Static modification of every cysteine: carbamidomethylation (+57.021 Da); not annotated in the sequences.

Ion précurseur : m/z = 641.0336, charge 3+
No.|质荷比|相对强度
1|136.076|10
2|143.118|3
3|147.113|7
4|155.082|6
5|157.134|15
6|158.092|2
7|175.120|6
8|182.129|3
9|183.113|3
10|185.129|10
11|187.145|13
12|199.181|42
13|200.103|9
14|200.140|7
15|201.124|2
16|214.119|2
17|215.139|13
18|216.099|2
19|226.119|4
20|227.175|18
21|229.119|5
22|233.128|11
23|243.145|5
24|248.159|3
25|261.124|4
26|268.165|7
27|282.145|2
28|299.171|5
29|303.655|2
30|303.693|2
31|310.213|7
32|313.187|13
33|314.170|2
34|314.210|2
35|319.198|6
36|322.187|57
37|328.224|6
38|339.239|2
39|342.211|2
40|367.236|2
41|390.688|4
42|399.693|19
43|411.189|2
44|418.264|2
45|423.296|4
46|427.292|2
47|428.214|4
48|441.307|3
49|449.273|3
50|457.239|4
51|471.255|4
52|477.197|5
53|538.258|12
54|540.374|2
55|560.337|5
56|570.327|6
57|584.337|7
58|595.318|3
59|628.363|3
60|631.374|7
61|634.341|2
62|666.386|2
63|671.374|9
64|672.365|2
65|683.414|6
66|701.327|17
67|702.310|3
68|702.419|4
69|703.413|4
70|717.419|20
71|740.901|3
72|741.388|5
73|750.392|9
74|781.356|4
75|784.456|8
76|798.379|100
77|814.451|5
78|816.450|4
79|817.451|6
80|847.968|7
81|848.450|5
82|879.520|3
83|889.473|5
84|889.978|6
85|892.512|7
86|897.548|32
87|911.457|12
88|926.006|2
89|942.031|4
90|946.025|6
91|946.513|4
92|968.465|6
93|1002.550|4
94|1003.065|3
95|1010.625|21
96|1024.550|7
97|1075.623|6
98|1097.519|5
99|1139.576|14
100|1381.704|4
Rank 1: IITIVNKDILPYTDFR
How sure: 99%
Share of listed intensity explained: 61%
Backbone bonds with an ion: 13 of 15
Measured neutral mass: 1920.079 Da
Residues the ladder does not order: T13-D14
Annotated peaks: y1 = 175.120; y2 = 322.187; y4 = 538.258; y5 = 701.327; y6 = 798.379; y6++ = 399.693; y7 = 911.457; y8 = 1024.550; y9 = 1139.576; y10++ = 634.341; y11 = 1381.704; y12++ = 740.901; y14++ = 847.968; b2 = 227.175; b3 = 328.224; b4 = 441.307; b5 = 540.374; b8 = 897.548; b8++ = 449.273; b9 = 1010.625; y1-NH3 = 158.092; y4-NH3++ = 261.124; y6-NH3 = 781.356; y6-H2O++ = 390.688; b3-H2O = 310.213; b4-H2O = 423.296; b8-H2O = 879.520; b12-H2O++ = 683.414; a2 = 199.181; int(IT-CO) = 187.145; int(DI-CO) = 201.124; int(VN) = 214.119; int(IT) = 215.139; int(DI) = 229.119; int(NK) = 243.145; int(TIV) = 314.210; int(VNK) = 342.211; int(ITIV) = 427.292; int(VNKD) = 457.239; int(NKDI) = 471.255; int(PYTD) = 477.197; imm Y = 136.076

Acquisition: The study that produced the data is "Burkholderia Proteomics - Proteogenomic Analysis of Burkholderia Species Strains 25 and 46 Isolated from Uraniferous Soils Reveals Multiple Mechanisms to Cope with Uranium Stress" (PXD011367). Sample organism: Burkholderia sp. H5.7(2011). Recorded for this sample: strain: SRS-46; genome: SAMN08567954; material: cells; treatment: uranyl nitrate; dose: 1000 µM uranium; time: 1 day; medium: 4 M medium with 0.04% yeast extract. Proteins were subjected to digestion with trypsin. Instrument of acquisition: Q Exactive.